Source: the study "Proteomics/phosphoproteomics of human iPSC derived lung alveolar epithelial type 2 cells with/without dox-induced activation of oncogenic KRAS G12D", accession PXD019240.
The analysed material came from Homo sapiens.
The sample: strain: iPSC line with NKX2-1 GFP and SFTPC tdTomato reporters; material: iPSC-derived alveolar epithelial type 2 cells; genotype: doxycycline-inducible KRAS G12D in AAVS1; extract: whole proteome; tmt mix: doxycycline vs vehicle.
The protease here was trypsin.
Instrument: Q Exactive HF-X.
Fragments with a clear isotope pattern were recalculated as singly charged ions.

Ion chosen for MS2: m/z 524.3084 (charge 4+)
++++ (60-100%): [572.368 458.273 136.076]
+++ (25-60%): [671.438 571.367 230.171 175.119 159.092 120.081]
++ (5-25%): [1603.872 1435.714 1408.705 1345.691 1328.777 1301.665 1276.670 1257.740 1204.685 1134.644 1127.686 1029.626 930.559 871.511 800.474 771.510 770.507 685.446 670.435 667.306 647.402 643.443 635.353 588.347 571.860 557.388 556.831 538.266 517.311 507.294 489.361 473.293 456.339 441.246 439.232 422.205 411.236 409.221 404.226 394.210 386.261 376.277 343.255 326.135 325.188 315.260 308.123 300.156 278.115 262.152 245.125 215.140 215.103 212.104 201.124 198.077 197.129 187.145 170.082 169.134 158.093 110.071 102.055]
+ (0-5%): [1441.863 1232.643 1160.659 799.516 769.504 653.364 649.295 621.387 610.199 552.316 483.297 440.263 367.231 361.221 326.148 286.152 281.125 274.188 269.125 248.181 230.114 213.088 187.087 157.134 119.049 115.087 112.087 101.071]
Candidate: GGPNIITLADIVK[TMT6plex]DPVSR
Confidence: almost certain, 99%
Mods: a TMT 6/10/11-plex tag on K13
Calculated monoisotopic mass: 2093.2047 Da
Error: -0.1 ppm
Backbone bonds with an ion: 14 of 17
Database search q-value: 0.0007
Order taken from the database: G1-P3, K13-D14
Assignments:
- immonium R-NH3, 112.087
- y(1)-NH3, 158.093
- y(1), 175.119
- b(3), 212.104
- intact tag, 230.171
- y(2)-NH3, 245.125
- y(2), 262.152
- int(GPN), 269.125
- int(LAD), 300.156
- int(PNI), 325.188
- b(4), 326.148
- y(3), 361.221
- a(5), 411.236
- b(5)-NH3, 422.205
- b(5), 439.232
- y(4)-H2O, 440.263
- y(4)-NH3, 441.246
- y(4), 458.273
- b(6), 552.316
- y(8) 2+, 571.860
- b(7)-H2O, 635.353
- b(7), 653.364
- int(DIVK[TMT6plex]), 685.446
- y(6), 930.559
- y(7), 1029.626
- y(9), 1257.740
- y(10), 1328.777
- y(11), 1441.863